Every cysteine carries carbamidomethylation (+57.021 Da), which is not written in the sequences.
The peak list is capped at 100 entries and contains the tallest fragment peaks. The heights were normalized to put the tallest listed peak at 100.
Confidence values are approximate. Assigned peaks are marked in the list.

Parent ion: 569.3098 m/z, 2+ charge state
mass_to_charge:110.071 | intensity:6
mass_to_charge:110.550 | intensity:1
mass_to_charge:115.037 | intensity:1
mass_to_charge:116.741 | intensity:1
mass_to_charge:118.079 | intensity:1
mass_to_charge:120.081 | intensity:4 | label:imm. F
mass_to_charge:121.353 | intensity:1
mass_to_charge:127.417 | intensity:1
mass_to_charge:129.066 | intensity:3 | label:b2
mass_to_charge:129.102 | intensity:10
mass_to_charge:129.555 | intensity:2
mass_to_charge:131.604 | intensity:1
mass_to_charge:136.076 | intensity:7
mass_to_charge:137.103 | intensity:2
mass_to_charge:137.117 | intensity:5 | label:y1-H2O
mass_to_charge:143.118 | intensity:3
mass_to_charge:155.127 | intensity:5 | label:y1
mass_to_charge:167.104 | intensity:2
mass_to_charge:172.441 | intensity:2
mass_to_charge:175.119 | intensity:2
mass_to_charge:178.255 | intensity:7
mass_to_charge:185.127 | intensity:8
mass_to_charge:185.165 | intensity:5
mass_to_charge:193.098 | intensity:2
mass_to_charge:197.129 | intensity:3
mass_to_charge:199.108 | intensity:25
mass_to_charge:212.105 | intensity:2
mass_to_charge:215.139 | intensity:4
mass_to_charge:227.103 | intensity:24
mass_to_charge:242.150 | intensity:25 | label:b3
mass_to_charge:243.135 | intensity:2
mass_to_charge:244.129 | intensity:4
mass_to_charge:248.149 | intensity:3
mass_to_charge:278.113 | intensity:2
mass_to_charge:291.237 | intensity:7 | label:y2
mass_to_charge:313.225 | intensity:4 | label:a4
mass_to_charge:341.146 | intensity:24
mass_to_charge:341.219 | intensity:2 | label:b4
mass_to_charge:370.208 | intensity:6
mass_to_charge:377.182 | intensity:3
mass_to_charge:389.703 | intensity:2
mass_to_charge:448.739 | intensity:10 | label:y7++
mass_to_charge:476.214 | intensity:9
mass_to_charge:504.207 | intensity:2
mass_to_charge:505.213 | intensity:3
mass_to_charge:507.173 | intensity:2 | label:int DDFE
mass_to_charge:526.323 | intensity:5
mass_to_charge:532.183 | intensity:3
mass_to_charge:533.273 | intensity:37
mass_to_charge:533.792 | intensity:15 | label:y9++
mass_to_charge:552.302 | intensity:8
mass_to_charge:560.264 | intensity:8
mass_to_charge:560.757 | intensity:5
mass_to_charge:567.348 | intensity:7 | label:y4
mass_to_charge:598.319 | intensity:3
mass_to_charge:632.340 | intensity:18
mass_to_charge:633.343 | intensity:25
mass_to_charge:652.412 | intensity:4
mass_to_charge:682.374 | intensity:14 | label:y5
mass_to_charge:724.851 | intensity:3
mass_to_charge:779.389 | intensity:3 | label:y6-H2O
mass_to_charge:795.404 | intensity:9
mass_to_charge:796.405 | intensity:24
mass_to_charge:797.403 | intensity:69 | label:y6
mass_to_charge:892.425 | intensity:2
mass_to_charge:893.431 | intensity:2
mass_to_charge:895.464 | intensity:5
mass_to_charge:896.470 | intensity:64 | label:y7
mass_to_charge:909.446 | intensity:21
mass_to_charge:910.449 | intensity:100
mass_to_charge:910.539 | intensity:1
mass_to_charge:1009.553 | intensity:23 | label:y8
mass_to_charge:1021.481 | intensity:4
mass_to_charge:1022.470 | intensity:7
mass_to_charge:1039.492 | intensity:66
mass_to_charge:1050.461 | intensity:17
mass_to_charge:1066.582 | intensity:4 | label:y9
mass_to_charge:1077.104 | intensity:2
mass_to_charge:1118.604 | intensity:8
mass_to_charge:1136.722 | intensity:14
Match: AGLVDDFEK[Label:13C(6)15N(2)]K[Label:13C(6)15N(2)] (confidence 0.99)
Mods: a heavy SILAC label on K9 and a heavy SILAC label on K10
Elemental formula: C38[13C]12H80N8[15N]4O17
Mass error: +0.2 ppm
Backbone bonds with an ion: 8 of 9
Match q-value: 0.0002
Source protein: ATP synthase peripheral stalk subunit d, mitochondrial (ATP5PD, O75947)
Location: 64-73

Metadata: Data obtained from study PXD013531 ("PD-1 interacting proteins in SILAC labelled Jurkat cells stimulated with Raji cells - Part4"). The biological material was derived from Homo sapiens. Jurkat-PD-1-OST cells mixed with SILAC heavy (Lys8/Arg10) Raji cells plus SEE, lysed in n-dodecyl-β-maltoside, Strep-Tactin affinity purification, trypsin digestion; Orbitrap Fusion Lumos HCD data-dependent acquisition. Sample details: strain: Jurkat T cells with heavy-labelled Raji B cells; material: PD-1-OST affinity-purified complexes from cell lysate; extract: Strep-Tactin affinity purification. Enzyme: trypsin. The mass spectrometer used for acquisition was Orbitrap Fusion Lumos. Note that fragments of known charge are reported as if singly charged.